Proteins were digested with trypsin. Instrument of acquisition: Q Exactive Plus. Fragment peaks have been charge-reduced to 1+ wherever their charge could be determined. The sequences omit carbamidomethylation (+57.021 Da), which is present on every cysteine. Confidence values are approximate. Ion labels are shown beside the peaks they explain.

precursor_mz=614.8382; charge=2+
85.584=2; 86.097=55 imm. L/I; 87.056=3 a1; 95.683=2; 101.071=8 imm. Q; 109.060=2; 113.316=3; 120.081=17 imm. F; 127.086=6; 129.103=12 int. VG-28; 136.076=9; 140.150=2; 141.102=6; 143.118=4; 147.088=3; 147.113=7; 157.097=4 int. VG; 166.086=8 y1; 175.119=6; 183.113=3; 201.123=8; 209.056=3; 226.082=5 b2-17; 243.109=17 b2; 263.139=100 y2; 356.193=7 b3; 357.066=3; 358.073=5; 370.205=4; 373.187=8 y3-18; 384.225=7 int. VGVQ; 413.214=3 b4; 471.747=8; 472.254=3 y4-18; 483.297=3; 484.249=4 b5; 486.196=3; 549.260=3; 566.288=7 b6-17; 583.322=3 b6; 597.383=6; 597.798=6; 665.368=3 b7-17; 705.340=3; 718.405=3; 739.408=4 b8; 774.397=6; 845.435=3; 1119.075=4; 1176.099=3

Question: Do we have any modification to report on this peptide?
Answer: No, nothing to report.

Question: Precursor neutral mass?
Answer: A neutral mass of 1227.662 Da follows from (m/z − 1.00728) × 2.

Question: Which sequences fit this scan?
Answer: NQIGAVVGVQPF
Reliability: firm, 99%

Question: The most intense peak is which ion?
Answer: The peak at m/z 263.139 comes from y2, that is, the last 2 residues (PF), charge 1+.